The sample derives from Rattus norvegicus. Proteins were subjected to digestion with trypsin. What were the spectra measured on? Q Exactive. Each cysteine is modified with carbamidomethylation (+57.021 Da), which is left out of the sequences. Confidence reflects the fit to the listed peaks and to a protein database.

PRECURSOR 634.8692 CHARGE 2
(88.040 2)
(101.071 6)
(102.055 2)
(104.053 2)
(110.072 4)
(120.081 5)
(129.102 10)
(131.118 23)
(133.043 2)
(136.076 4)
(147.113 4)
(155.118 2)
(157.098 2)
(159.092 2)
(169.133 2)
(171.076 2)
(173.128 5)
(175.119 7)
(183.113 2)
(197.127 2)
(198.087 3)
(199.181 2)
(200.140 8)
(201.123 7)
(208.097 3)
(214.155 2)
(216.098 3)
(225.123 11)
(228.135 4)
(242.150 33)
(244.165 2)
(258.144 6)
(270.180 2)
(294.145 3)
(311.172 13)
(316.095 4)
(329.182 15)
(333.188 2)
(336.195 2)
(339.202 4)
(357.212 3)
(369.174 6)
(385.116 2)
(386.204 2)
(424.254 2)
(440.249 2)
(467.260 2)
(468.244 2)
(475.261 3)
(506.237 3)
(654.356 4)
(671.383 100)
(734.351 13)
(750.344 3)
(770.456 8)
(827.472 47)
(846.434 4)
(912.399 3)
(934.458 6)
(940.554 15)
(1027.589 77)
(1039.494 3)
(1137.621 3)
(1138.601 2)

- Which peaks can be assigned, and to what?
  - y1 +R, 175.119
- y3 +AS, 333.188
- y5 +AA, 475.261
- y7 +PV, 671.383
- y7^2, 336.195
- y8 +V, 770.456
- y9 +G, 827.472
- y10 +L, 940.554
- y11 +S, 1027.589
- b2 +LQ, 242.150
- b3 +S, 329.182
- y7-17, 654.356
- b2-17, 225.123
- b3-18, 311.172
- b4-18, 424.254
- a2, 214.155
- internal-GV-28, 129.102
- internal-GV, 157.098
- internal-VP-28, 169.133
- internal-SL-28, 173.128
- internal-SL-18, 183.113
- internal-VP, 197.127
- internal-QS-18, 198.087
- internal-SL, 201.123
- internal-QS, 216.098
- internal-SLG, 258.144
- internal-LGV, 270.180
- internal-PVAA, 339.202
- internal-SLGV, 357.212
- internal-QSLG, 386.204
- imm Q, 101.071

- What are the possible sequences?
  LQSLGVPVAAASR 99%

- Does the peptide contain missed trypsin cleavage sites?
  No, none.